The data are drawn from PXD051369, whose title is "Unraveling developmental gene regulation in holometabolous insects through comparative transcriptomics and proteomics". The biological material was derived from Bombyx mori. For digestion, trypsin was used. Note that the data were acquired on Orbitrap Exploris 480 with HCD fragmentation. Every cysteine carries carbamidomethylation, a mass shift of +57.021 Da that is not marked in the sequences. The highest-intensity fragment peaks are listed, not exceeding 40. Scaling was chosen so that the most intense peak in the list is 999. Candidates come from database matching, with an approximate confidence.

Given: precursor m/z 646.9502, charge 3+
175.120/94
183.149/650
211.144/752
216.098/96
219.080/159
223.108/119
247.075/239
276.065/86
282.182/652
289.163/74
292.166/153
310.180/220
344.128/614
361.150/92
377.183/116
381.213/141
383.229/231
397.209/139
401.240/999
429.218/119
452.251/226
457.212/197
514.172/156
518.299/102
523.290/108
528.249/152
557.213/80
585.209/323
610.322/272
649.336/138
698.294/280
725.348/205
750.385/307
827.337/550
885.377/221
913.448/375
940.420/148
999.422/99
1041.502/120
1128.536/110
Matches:
* DCTHALELNCDSAAAYK | 99%
Modifications: only the fixed ones; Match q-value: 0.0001; Protein match: STI1 domain-containing protein (101742938, A0A8R2AL80); Protein positions: 174-190; Species: Bombyx mori; Order taken from the database: D1-C2, T3-H4, Y16-K17
Ions assigned:
* 310.180 = y2
* 381.213 = y3
* 452.251 = y4
* 523.290 = y5
* 610.322 = y6
* 725.348 = y7
* 885.377 = y8
* 999.422 = y9
* 276.065 = b2
* 514.172 = b4
* 585.209 = b5
* 698.294 = b6
* 827.337 = b7
* 940.420 = b8
* 292.166 = y2-H2O
* 557.213 = a5
* 377.183 = internal AAAY
Looks chimeric with: YSQYTMETLR (2+, m/z 646.30): y1 175.120, y5 649.336, y6 750.385, y7 913.448, y8 1041.502, y9 1128.536